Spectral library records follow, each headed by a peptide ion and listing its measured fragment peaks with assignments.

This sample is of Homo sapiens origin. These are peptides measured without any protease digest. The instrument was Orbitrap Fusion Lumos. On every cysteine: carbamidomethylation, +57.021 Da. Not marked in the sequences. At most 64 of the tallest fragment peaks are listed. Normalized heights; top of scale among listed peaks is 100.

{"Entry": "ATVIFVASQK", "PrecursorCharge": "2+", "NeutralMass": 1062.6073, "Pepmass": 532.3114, "mz_array": [110.071,120.081,129.102,132.102,141.102,145.097,147.112,155.081,169.097,169.133,173.092,181.096,185.165,189.122,197.128,201.122,209.103,213.159,245.095,254.149,272.160,279.136,312.190,338.160,356.171,362.202,376.189,385.242,432.135,433.239,451.246,459.221,460.140,479.153,483.246,500.233,514.300,523.809,572.244,624.016,669.261,679.376,682.556,687.272,691.543,731.407,733.396,777.356,784.324,790.362,792.460,797.395,804.432,846.426,868.435,876.426,891.529,931.361,947.457,965.488,998.456,998.530,1019.610,1019.734], "intensity_array": [6,7,9,6,3,6,3,3,3,4,9,3,9,3,6,3,16,4,9,27,11,4,6,3,5,8,20,5,3,13,7,4,3,3,61,7,3,4,4,3,8,76,3,100,3,3,4,4,25,5,63,12,5,5,28,6,28,10,5,13,21,4,4,4], "annotation": ["","imm. F","y1-18","","","a2","y1","b2-18","","","b2","","","","","","","","","b3-18","b3","","","","","y3","","b4","","y4","","","","","","","b5-18","","","","","y6","","","","","","","","","y7","","","","","","y8","","","","","","",""]}
Reliability: 0.99